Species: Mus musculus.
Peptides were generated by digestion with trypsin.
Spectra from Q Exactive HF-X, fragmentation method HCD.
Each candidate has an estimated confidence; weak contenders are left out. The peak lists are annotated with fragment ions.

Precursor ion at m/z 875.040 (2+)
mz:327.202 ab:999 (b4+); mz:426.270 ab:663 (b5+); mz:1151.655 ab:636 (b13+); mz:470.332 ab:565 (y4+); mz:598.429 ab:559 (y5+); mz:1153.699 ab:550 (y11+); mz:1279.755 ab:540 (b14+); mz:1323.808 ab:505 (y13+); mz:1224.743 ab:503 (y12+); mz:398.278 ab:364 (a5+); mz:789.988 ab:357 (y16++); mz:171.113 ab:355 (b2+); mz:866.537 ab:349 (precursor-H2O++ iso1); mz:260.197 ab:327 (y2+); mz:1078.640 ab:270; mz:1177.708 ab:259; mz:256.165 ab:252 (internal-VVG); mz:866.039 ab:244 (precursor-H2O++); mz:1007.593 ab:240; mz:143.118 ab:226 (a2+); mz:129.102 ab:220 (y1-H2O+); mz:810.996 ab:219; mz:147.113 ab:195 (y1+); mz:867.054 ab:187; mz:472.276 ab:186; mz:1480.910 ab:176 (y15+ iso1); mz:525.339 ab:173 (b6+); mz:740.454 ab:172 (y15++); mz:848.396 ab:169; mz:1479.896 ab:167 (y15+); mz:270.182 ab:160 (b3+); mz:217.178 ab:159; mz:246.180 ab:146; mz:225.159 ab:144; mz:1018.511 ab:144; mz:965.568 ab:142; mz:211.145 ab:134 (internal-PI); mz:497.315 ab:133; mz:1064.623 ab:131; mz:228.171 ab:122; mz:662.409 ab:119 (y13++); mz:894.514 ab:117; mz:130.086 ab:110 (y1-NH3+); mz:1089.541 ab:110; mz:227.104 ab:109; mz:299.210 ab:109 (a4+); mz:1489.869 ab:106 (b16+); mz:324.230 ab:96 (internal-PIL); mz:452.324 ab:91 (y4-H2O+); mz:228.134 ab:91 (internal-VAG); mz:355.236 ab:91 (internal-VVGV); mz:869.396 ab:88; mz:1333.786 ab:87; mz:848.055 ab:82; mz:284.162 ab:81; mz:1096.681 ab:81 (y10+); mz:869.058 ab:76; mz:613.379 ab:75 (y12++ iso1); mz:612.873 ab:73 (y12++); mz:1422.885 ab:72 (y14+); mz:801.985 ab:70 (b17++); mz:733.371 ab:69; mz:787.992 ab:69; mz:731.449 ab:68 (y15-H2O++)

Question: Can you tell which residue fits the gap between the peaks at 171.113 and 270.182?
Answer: Observed difference: 99.069. Matching residue: valine (V). Residue mass: 99.068.

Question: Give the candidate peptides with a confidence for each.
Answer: AVVGVVAGGGRIDKPILK (very strong, 99%)